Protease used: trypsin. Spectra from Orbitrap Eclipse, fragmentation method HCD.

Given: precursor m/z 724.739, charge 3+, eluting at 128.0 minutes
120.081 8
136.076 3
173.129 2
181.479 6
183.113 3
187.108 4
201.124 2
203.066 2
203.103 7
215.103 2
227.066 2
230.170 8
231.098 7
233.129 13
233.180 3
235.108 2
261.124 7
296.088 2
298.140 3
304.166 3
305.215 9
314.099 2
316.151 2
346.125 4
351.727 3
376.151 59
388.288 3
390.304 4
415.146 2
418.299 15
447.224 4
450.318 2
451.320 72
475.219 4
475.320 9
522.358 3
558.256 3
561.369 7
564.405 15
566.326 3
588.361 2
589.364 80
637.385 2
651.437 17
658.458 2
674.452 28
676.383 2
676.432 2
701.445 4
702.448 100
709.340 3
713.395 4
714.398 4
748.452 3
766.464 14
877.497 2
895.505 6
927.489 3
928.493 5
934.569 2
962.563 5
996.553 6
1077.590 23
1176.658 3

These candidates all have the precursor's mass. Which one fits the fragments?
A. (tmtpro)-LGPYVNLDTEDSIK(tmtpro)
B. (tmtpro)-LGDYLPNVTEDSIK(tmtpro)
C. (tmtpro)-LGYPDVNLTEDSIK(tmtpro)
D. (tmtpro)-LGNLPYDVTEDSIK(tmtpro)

D, namely (tmtpro)-LGNLPYDVTEDSIK(tmtpro). Matched b and y ions per candidate: 9 for A, 10 for B, 9 for C and 13 for D.

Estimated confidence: confident, 99%
Fragment matches: y1 = 451.320; y2 = 564.405; y3 = 651.437; y4 = 766.464; y5 = 895.505; y6 = 996.553; b1 = 418.299; b2 = 475.320; b3 = 589.364; b4 = 702.448; b6 = 962.563; b7 = 1077.590; b8 = 1176.658; y4-H2O = 748.452; y5-H2O = 877.497; a1 = 390.304; a3 = 561.369; a4 = 674.452; a6 = 934.569; internal VT-CO = 173.129; internal VT-H2O = 183.113; internal DV-CO = 187.108; internal VT = 201.124; internal DS = 203.066; internal TE-CO = 203.103; internal DV = 215.103; internal TE = 231.098; internal PY-CO = 233.129; internal PY = 261.124; internal DVT-H2O = 298.140; internal DVT = 316.151; internal TED = 346.125; internal PYD = 376.151; internal PYDV = 475.219; imm. Y = 136.076; cleaved tag = 305.215